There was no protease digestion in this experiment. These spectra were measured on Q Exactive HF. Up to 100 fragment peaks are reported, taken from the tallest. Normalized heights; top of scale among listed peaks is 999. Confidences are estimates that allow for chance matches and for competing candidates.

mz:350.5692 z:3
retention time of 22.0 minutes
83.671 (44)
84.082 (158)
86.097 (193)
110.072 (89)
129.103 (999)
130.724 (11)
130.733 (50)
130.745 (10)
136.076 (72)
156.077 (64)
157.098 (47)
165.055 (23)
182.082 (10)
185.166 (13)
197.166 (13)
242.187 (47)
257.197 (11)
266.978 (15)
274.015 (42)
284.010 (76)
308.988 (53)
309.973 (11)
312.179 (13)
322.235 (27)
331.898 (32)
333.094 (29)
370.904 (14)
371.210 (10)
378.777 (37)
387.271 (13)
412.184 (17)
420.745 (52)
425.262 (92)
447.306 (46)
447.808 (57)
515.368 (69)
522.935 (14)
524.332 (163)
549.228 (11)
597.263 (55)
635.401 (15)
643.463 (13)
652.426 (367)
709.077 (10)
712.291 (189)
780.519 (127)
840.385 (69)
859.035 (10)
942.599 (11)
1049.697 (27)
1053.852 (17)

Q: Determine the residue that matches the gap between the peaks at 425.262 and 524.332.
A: Delta = 99.070; match: valine (V) (residue mass 99.068).

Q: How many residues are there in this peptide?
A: The peptide has 9 residues.

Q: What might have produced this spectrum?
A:
  GVLKKVIRH [secure, 99%]

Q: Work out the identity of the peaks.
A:
m/z 156.077: y1
m/z 312.179: y2
m/z 425.262: y3
m/z 524.332: y4
m/z 652.426: y5
m/z 780.519: y6
m/z 447.306: y7^2+
m/z 157.098: b2
m/z 635.401: y5-17
m/z 129.103: a2
m/z 242.187: a3
m/z 1049.697: p
m/z 257.197: internal-KK
m/z 84.082: imm(K-17)
m/z 86.097: imm(L/I)
m/z 110.072: imm(H)

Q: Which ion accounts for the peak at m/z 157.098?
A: The peak at m/z 157.098 comes from b2, that is, the first 2 residues (GV), charge 1+.